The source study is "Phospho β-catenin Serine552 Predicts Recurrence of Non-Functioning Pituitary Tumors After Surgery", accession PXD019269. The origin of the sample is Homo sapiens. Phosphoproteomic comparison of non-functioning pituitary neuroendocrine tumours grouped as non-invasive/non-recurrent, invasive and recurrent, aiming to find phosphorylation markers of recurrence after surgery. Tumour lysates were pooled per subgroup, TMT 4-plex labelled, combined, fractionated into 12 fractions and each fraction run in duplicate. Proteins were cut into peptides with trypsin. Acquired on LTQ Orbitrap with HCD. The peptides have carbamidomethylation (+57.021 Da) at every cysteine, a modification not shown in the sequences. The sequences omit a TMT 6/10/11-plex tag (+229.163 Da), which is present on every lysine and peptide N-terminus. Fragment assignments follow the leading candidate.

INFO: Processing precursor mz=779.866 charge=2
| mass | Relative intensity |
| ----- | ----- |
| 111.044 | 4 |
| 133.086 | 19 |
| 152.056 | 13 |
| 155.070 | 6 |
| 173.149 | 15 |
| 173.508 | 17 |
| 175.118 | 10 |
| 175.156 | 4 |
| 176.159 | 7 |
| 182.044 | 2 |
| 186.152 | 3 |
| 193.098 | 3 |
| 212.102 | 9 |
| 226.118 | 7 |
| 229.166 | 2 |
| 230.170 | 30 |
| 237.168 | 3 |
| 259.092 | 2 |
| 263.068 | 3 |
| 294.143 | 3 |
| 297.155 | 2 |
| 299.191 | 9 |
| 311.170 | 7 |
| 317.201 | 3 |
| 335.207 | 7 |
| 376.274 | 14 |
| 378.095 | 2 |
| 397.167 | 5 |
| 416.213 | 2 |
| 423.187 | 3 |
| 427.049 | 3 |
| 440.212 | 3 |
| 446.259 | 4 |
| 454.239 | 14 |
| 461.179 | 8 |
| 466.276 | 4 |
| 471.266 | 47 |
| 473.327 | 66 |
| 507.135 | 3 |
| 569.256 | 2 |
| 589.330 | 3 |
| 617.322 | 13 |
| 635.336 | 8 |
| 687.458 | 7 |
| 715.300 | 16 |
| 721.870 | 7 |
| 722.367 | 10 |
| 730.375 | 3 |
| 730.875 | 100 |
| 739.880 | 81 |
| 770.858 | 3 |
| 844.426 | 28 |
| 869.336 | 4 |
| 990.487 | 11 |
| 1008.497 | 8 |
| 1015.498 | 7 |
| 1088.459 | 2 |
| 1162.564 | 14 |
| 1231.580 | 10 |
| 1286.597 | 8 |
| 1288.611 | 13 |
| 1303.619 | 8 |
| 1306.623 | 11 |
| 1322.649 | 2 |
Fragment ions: 730.875 precursor-H3PO4++; 471.266 y4+; 230.170 cleaved tag; 844.426 y7+; 715.300 b4+; 454.239 y4-NH3+; 1162.564 y10+; 617.322 b4-H3PO4+; 990.487 b7-H3PO4+; 175.118 y1+; 1015.498 y9+; 397.167 b1+; 446.259 b2-H3PO4+; 770.858 precursor-H2O++; 297.155 int. PQA; 1088.459 b7+
Likeliest peptide: S[Phospho]FGNPFEPQAR - 99%
Modified residues: phosphorylation on S1
Formula: C64[13C]4H101N17[15N]O22P
Calculated monoisotopic mass: 1557.7180 Da
Taxon: Homo sapiens
Measured neutral mass: 1557.717 Da
Residues the ladder does not order: G3-N4, P5-E7, P8-A10